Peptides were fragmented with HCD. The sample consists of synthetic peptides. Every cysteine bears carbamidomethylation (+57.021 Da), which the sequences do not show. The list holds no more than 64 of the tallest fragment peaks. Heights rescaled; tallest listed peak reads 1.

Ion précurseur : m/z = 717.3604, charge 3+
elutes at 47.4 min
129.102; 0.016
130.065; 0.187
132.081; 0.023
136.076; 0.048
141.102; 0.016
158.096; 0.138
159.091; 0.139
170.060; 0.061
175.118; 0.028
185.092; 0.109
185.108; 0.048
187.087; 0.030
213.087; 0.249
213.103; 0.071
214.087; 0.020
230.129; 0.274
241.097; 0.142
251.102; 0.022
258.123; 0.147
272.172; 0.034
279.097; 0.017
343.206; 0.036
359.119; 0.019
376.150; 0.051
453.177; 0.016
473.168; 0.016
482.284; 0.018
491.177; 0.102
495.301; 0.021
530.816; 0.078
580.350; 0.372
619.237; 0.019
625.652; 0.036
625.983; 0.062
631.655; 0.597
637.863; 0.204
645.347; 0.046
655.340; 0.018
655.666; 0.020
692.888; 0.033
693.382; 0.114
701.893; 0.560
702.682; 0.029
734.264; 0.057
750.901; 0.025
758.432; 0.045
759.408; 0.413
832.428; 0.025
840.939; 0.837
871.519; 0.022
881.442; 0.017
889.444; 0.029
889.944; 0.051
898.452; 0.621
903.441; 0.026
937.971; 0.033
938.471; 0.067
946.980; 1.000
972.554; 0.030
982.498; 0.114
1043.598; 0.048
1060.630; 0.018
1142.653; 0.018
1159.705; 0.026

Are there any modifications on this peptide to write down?
No modifications to list.

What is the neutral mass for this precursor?
2149.059 Da, found by subtracting 1.00728 from the m/z and multiplying the difference by 3.

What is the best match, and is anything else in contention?
WAPDYDQDVATLLYRAPR
Estimated probability: 99%

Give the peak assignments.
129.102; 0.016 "n/a"
130.065; 0.187 "n/a"
132.081; 0.023 "n/a"
136.076; 0.048 "Y immonium"
141.102; 0.016 "n/a"
158.096; 0.138 "n/a"
159.091; 0.139 "W immonium"
170.060; 0.061 "n/a"
175.118; 0.028 "y1"
185.092; 0.109 "internal PD-CO"
185.108; 0.048 "n/a"
187.087; 0.030 "n/a"
213.087; 0.249 "internal PD"
213.103; 0.071 "n/a"
214.087; 0.020 "n/a"
230.129; 0.274 "a2"
241.097; 0.142 "n/a"
251.102; 0.022 "internal DY-CO"
258.123; 0.147 "b2"
272.172; 0.034 "y2"
279.097; 0.017 "internal DY"
343.206; 0.036 "y3"
359.119; 0.019 "internal DQD"
376.150; 0.051 "internal PDY"
453.177; 0.016 "n/a"
473.168; 0.016 "n/a"
482.284; 0.018 "y4-NH3"
491.177; 0.102 "internal PDYD"
495.301; 0.021 "y8^2+"
530.816; 0.078 "y9^2+"
580.350; 0.372 "y10^2+"
619.237; 0.019 "internal PDYDQ"
625.652; 0.036 "n/a"
625.983; 0.062 "n/a"
631.655; 0.597 "y16^3+"
637.863; 0.204 "y11^2+"
645.347; 0.046 "y5-NH3"
655.340; 0.018 "n/a"
655.666; 0.020 "n/a"
692.888; 0.033 "y12-H2O^2+"
693.382; 0.114 "y12-NH3^2+"
701.893; 0.560 "y12^2+"
702.682; 0.029 "n/a"
734.264; 0.057 "internal PDYDQD"
750.901; 0.025 "y13-NH3^2+"
758.432; 0.045 "y6-NH3"
759.408; 0.413 "y13^2+"
832.428; 0.025 "y14-NH3^2+"
840.939; 0.837 "y14^2+"
871.519; 0.022 "y7-NH3"
881.442; 0.017 "n/a"
889.444; 0.029 "y15-H2O^2+"
889.944; 0.051 "y15-NH3^2+"
898.452; 0.621 "y15^2+"
903.441; 0.026 "n/a"
937.971; 0.033 "y16-H2O^2+"
938.471; 0.067 "y16-NH3^2+"
946.980; 1.000 "y16^2+"
972.554; 0.030 "y8-NH3"
982.498; 0.114 "y17^2+"
1043.598; 0.048 "y9-NH3"
1060.630; 0.018 "y9"
1142.653; 0.018 "n/a"
1159.705; 0.026 "y10"